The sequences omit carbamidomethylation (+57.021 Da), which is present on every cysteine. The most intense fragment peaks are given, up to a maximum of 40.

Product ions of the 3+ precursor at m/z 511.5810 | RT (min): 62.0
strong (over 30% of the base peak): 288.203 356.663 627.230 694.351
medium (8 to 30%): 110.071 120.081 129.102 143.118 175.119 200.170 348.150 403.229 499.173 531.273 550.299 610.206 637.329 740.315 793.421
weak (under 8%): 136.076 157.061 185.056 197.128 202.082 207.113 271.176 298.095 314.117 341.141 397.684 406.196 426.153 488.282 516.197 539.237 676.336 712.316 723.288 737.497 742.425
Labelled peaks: 175.12 is y1 +R; 288.20 is y2 +I; 403.23 is y3 +D; 550.30 is y4 +F; 637.33 is y5 +S; 694.35 is y6 +G; 793.42 is y7 +V; 202.08 is b2 +SN; 499.17 is b4 +CH; 627.23 is b5 +Q; 314.12 is b5^2; 740.32 is b6 +L; 271.18 is y2-NH3; 676.34 is y6-H2O; 185.06 is b2-NH3; 610.21 is b5-NH3; 723.29 is b6-NH3; 712.32 is a6; 298.10 is int CH; 426.15 is int CHQ; 539.24 is int CHQL; 110.07 is immonium H; 120.08 is immonium F
Shortlist:
- SNCHQLVGSFDIR: very strong, 99%
Modifications: only the fixed ones
Theoretical neutral mass: 1531.7202 Da
Error: +0.7 ppm
Matched intensity: 71%
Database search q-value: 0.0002
Source protein: Apolipophorin (GEV33_014302, A0A8J6LD42)
Position in protein: 1646-1658
Measured neutral mass: 1531.721 Da

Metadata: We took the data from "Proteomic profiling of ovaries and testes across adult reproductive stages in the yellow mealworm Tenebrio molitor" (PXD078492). The origin of the sample is Tenebrio molitor. The proteins had been digested by trypsin. Spectra from Q Exactive HF, fragmentation method HCD.